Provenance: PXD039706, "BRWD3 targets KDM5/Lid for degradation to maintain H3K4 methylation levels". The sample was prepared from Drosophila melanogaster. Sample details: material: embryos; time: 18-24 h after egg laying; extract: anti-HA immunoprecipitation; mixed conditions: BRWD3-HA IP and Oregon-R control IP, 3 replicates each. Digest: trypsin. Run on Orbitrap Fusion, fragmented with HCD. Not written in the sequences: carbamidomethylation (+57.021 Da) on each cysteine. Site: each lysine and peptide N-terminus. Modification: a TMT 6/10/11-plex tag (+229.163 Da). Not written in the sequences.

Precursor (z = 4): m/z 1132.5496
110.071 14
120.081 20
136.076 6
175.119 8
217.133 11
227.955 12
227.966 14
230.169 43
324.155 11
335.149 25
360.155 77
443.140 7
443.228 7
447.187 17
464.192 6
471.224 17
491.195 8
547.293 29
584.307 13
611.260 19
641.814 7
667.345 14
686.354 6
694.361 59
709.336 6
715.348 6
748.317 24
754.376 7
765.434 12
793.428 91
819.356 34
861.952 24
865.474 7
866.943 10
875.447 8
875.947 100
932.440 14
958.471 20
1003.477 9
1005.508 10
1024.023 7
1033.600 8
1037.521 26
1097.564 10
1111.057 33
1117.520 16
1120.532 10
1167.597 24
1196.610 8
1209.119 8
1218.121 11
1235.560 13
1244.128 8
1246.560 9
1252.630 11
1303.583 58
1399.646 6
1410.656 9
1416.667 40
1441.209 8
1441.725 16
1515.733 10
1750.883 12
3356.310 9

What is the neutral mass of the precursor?
4526.169 Da, the result of (m/z minus 1.00728) times 4.

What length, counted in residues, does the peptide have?
The peptide is 36 residues long.

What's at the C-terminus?
R = arginine.

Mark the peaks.
y1 = 175.119 | y2 = 335.149 | y3 = 464.192 | y4 = 611.260 | y5 = 748.317 | y6 = 819.356 | y7 = 932.440 | y8 = 1003.477 | y9 = 1117.520 | y10 = 1246.560 | y11 = 1303.583 | y12 = 1416.667 | y13 = 1515.733 | b3 = 547.293 | b4 = 694.361 | b5 = 793.428 | b7 = 1005.508 | b8 = 1120.532 | b9 = 1235.560 | b12 = 1750.883 | b12++ = 875.947 | b15++ = 1037.521 | b16++ = 1111.057 | b17++ = 1167.597 | b18++ = 1218.121 | b22++ = 1441.209 | y12-NH3 = 1399.646 | b12-H2O++ = 866.943 | b18-H2O++ = 1209.119 | b19-H2O++ = 1252.630 | a5 = 765.434 | int. PPE = 324.155 | int. PFD = 360.155 | int. PDDD = 443.140 | int. SPFD = 447.187 | int. PPEF = 471.224 | int. PFDM = 491.195 | int. PPEFI = 584.307 | Imm-H = 110.071 | Imm-F = 120.081 | tag ion = 230.169

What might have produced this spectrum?
- STEFVPDDDTGKPPEFITSPFDMVIGENALAHFECR | high